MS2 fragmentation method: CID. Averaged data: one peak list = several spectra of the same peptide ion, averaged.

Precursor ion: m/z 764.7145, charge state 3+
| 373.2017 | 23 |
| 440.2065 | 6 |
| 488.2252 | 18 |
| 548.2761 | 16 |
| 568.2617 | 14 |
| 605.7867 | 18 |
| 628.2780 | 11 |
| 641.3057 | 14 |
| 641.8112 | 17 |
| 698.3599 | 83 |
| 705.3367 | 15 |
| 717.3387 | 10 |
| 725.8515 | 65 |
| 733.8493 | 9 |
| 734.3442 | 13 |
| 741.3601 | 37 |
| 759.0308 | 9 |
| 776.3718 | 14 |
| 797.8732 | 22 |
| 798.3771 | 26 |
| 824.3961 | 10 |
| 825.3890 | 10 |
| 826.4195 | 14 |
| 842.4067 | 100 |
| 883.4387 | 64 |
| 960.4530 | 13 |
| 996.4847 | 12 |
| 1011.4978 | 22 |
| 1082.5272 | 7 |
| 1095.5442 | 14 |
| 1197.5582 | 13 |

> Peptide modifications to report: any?
None to report.

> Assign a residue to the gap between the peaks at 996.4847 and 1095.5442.
It works out to 99.0595, which fits valine (V) (residue mass 99.0684).

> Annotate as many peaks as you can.
  373.2017 y3
  440.2065 internal PGVDA
  488.2252 y4
  548.2761 b10^2
  568.2617 internal PGVDAQ
  605.7867 b11^2
  628.2780 b5
  641.3057 b12^2
  641.8112 b12^2 13C
  698.3599 y6
  705.3367 b13^2
  717.3387 y14-17^2
  725.8515 y14^2
  733.8493 b14^2
  734.3442 b14^2 13C
  741.3601 b6
  759.0308 precursor-17^3
  776.3718 y15^2
  797.8732 b15^2
  798.3771 b15^2 13C
  824.3961 b7-18
  825.3890 b7-17
  826.4195 y7
  842.4067 b7
  883.4387 y8
  960.4530 b18^2
  996.4847 b9
  1011.4978 y9
  1082.5272 y10
  1095.5442 b10
  1197.5582 y11

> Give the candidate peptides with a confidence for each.
QRPDMITPGVDAQGQPIDPEK (very high)

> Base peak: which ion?
m/z 842.4067 corresponds to b7, i.e. the first 7 residues (QRPDMIT), charge 1+.

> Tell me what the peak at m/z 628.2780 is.
That's b5 at m/z 628.2780, in other words the first 5 residues (QRPDM), charge 1+.